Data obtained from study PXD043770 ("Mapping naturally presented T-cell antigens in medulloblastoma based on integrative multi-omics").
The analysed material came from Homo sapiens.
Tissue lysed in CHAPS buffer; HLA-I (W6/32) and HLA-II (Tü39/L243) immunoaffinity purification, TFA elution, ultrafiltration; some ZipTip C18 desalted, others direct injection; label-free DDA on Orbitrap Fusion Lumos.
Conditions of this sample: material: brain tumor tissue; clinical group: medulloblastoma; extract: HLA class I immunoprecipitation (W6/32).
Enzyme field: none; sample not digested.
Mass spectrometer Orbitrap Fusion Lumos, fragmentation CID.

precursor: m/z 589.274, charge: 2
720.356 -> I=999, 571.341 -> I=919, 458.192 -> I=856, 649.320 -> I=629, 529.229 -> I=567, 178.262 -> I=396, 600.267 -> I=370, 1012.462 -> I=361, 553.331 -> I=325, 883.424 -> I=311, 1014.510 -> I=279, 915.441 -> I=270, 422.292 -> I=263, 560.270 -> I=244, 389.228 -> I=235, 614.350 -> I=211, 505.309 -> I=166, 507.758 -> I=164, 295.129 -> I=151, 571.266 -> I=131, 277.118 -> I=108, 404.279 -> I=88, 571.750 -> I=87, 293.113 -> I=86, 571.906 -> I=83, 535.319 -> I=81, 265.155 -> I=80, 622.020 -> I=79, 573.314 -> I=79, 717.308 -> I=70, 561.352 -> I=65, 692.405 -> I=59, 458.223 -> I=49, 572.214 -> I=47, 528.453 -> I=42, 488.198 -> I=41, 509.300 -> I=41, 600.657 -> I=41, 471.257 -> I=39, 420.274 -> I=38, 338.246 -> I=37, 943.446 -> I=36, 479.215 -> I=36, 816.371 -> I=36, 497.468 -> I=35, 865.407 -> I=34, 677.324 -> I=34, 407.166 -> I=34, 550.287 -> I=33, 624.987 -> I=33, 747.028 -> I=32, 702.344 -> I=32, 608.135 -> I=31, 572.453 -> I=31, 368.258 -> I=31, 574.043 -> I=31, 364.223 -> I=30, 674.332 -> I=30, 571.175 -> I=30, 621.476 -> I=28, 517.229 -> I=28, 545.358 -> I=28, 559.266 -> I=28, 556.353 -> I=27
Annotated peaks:
295.129,y2 +EF
458.192,y3 +Y
529.229,y4 +A
600.267,y5 +A
479.215,b4
649.320,b6 +VA
720.356,b7 +A
883.424,b8 +Y
1012.462,b9 +E
277.118,y2-H2O
560.270,b5-H2O
702.344,b7-H2O
865.407,b8-H2O
293.113,int(YE)
Proposed peptide: VYSEVAAYEF, probability 99%
Formula: C56H76N10O18; Matched intensity: 48%; Bond coverage: 6 of 9; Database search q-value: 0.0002; Protein match: Developmentally-regulated GTP-binding protein 1 (DRG1, Q9Y295); Protein positions: 87-96; Taxon: Homo sapiens; Observed mass: 1176.533 Da; Residues the ladder does not order: V1-E4